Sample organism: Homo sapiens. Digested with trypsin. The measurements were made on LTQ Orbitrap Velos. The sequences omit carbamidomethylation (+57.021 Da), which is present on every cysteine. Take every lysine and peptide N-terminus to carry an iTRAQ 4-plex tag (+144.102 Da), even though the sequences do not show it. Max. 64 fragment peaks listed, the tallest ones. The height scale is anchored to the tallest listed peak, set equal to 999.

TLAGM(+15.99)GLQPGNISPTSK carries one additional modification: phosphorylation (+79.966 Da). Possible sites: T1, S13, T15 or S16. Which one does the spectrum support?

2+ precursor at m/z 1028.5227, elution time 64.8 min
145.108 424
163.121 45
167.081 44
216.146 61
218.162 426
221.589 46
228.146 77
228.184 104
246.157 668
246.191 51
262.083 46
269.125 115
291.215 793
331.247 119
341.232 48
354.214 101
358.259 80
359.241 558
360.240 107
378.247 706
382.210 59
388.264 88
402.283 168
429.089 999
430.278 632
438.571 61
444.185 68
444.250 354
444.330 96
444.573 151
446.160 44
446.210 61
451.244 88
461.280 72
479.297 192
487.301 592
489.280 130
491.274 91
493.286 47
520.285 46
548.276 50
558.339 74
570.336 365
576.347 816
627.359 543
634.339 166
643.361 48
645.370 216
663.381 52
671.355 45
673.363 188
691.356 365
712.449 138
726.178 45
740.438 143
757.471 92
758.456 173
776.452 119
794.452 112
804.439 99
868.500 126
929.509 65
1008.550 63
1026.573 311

Judged by y3 at 479.297 and y4 at 576.347, the fit is to S13 and not to T15. S13 accounts for y2 at 378.247, y3 at 479.297 and y4 at 576.347, which S16 cannot do. Localization to S13 is in line with b1 at 246.157, b3 at 430.278 and b4 at 487.301; localization to T1 is not. Site assignment: S13 (TLAGM(+15.99)GLQPGNIS(+79.97)PTSK).

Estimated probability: 0.99
Fragment matches: 291.215 -> y1, 378.247 -> y2, 479.297 -> y3, 576.347 -> y4, 246.157 -> b1, 359.241 -> b2, 430.278 -> b3, 487.301 -> b4, 634.339 -> b5, 691.356 -> b6, 804.439 -> b7, 360.240 -> y2-H2O, 461.280 -> y3-H2O, 558.339 -> y4-H2O, 645.370 -> y5-H3PO4, 758.456 -> y6-H3PO4, 929.509 -> y8-H3PO4, 1026.573 -> y9-H3PO4, 341.232 -> b2-H2O, 570.336 -> b5-CH4SO, 627.359 -> b6-CH4SO, 740.438 -> b7-CH4SO, 868.500 -> b8-CH4SO, 218.162 -> a1, 331.247 -> a2, 402.283 -> a3, 262.083 -> int GM(+15.99)G, 269.125 -> int PGN, 382.210 -> int PGNI, 446.210 -> int M(+15.99)GLQ, 145.108 -> intact tag